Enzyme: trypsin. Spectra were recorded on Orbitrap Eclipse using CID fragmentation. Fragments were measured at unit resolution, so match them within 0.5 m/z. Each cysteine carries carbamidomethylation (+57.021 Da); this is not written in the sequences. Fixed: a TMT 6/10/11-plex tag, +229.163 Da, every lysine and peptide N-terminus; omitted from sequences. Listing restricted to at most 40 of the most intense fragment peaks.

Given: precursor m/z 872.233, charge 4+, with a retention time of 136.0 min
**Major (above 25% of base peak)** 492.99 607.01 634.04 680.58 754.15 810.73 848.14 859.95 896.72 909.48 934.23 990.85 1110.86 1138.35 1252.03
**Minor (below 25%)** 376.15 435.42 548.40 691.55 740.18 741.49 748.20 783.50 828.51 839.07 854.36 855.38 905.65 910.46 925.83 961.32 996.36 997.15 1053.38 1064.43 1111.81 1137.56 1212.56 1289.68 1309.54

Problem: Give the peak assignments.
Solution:
* 376.15 = y1
* 435.42 = b6^2+
* 492.99 = b7^2+
* 548.40 = y3
* 607.01 = b9^2+
* 634.04 = y7^2+
* 680.58 = b10^2+
* 691.55 = y8^2+
* 748.20 = y9^2+
* 754.15 = b11^2+
* 783.50 = y10^2+
* 810.73 = b12^2+
* 839.07 = b13^2+
* 848.14 = y11^2+
* 859.95 = b19^3+
* 896.72 = b14^2+
* 905.65 = y12^2+
* 909.48 = y6
* 910.46 = y6 isotope
* 934.23 = y13^2+
* 961.32 = b15^2+
* 990.85 = y14^2+
* 996.36 = b16^2+
* 1053.38 = b17^2+ or y24^3+
* 1064.43 = y15^2+
* 1110.86 = b18^2+
* 1137.56 = y16^2+
* 1212.56 = b9
* 1252.03 = y18^2+
* 1289.68 = b19^2+
* 1309.54 = y19^2+

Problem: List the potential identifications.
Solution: VLRGVDDLDFFIGDEAIDKPTYATK
Conf.: confident, 99%

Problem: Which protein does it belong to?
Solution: Actin-related protein 3B (Actr3b, Q641P0), residues 51 to 75.

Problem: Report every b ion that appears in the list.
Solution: b6, b7, b9, b10, b11, b12, b13, b14, b15, b16, b18 and b19.

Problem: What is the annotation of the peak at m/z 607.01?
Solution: Ion b9^2+ is the peak at m/z 607.01: the first 9 residues (VLRGVDDLD), charge 2+.

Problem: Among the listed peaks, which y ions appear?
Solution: y1, y3, y6, y7, y8, y9, y10, y11, y12, y13, y14, y15, y16, y18 and y19.